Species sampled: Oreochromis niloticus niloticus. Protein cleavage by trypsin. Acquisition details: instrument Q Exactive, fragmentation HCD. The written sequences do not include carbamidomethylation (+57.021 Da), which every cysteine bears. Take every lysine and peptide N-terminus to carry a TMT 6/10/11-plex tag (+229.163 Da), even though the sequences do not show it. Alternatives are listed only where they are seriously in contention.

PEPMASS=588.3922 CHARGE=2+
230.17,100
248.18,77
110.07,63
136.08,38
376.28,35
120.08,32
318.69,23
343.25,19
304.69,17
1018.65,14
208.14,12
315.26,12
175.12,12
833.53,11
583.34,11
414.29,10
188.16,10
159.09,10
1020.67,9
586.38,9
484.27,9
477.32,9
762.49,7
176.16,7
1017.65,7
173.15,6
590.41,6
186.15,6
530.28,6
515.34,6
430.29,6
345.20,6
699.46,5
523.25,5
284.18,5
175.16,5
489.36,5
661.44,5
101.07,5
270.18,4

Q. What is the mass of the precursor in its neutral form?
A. 1174.770 Da. Working: subtract the proton mass 1.00728 from the m/z, then multiply by 2.

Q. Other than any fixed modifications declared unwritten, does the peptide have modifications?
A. No.

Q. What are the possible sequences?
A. {"LATALTK": "99%"}

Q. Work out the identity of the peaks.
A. 376.28 (y1 +K) | 477.32 (y2 +T) | 590.41 (y3 +L) | 661.44 (y4 +A) | 762.49 (y5 +T) | 833.53 (y6 +A) | 343.25 (b1 +L) | 414.29 (b2 +A) | 515.34 (b3 +T) | 586.38 (b4 +A) | 699.46 (b5 +L) | 315.26 (a1) | 230.17 (intact tag)